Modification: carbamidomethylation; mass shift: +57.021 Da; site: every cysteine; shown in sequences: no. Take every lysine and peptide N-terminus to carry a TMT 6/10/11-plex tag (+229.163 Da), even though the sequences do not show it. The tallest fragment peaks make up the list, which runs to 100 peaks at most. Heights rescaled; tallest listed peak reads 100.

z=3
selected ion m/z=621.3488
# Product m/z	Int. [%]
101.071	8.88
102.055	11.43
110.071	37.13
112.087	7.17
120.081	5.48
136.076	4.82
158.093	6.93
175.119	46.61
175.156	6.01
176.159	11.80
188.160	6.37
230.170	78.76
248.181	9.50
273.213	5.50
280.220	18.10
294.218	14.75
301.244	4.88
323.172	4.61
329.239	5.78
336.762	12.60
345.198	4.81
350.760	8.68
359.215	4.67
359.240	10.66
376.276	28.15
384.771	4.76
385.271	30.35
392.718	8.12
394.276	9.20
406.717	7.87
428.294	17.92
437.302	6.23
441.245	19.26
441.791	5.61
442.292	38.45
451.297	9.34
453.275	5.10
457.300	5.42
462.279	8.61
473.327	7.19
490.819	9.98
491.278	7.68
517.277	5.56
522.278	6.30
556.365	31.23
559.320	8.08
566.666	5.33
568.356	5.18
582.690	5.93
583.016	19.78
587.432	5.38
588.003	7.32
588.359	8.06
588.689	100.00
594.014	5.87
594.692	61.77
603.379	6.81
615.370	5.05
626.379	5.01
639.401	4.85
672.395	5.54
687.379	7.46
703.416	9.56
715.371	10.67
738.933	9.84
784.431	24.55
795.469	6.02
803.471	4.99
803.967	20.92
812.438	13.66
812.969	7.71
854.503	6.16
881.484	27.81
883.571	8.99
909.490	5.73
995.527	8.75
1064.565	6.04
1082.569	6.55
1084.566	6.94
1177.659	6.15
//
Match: KLS[Phospho]NPPQAEAIR
Est. probability: 0.99
Other possibilities: -
Formula: C73[13C]8H139N20[15N]2O25P
Precursor mass error: +0.9 ppm
Intensity explained: 50%
Cleavages seen: 9 of 11
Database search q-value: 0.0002
Protein: N-lysine methyltransferase SMYD2 (Smyd2, Q7M6Z3)
Organism: Rattus norvegicus
Neutral mass: 1861.025 Da
Explained peaks: 588.689 precursor-H3PO4^3 | 230.170 whole tag | 175.119 y1 | 442.292 b4-H3PO4^2 | 385.271 b3-H3PO4^2 | 881.484 y8 | 784.431 y7 | 441.245 y8^2 | 294.218 b1^2 | 102.055 E immonium | 359.240 y3 | 490.819 b5-H3PO4^2 | 738.933 b10-H3PO4^2 | 703.416 b9-H3PO4^2 | 883.571 b4-H3PO4 | 101.071 Q immonium | 995.527 y9 | 350.760 b2^2 | 392.718 y7^2 | 559.320 y5 | 491.278 b4^2 | 687.379 y6 | 112.087 R-NH3 immonium | 158.093 y1-NH3 | 603.379 b7-H3PO4^2 | 795.469 b11-H3PO4^2 | 587.432 b1 | 323.172 int(PPQ)

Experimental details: The sample is from Rattus norvegicus. RIPA lysis, TCEP reduction, iodoacetamide alkylation, methanol/chloroform precipitation, trypsin/LysC digestion, TMT10plex labelling and pooling, TiO2 phosphopeptide enrichment; nano RP-LC MS/MS on an LTQ Orbitrap Elite with C18 PepMap columns. Sample conditions: strain: INS-1E; material: cell lysate; medium: Krebs-Ringer bicarbonate HEPES buffer; extract: TiO2 phosphopeptide-enriched; multiplexed conditions: high glucose 16.7 mM and low glucose 2.5 mM at 5, 30 and 60 min. Enzymatic digestion was performed using trypsin. Spectra from LTQ Orbitrap Elite.